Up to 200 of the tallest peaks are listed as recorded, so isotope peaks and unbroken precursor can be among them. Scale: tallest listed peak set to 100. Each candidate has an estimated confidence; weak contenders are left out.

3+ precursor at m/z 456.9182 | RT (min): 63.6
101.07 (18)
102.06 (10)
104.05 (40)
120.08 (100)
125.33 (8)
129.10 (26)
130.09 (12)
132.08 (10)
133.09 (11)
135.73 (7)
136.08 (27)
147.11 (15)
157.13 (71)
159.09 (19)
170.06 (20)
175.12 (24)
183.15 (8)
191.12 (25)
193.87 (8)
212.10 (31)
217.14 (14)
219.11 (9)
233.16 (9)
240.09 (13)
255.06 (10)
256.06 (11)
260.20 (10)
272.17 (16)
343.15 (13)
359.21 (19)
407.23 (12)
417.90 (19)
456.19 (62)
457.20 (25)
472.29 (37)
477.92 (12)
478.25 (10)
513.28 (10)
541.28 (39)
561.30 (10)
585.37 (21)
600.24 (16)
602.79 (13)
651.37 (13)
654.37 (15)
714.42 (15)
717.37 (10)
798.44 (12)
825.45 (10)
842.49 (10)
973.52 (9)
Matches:
- AIPNMQELLSPR: 0.99
Modifications: none
Calculated mass: 1367.7231 Da
Explained intensity: 32%
Bond coverage: 8 of 11
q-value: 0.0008
Interpreted peaks: {"101.07": "immonium Q", "102.06": "immonium E", "104.05": "immonium M", "157.13": "a2", "175.12": "y1", "272.17": "y2", "343.15": "int(PNM)", "359.21": "y3", "472.29": "y4", "585.37": "y5", "714.42": "y6", "825.45": "y7-NH3", "842.49": "y7", "973.52": "y8"}

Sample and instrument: Source organism: Saccharomyces cerevisiae. Conditions of this sample: material: mitochondria; genotype: fmp40 deletion; method: Orbitrap Exploris 480, DDA positive mode. Protease: trypsin. Ion dissociation was performed by HCD.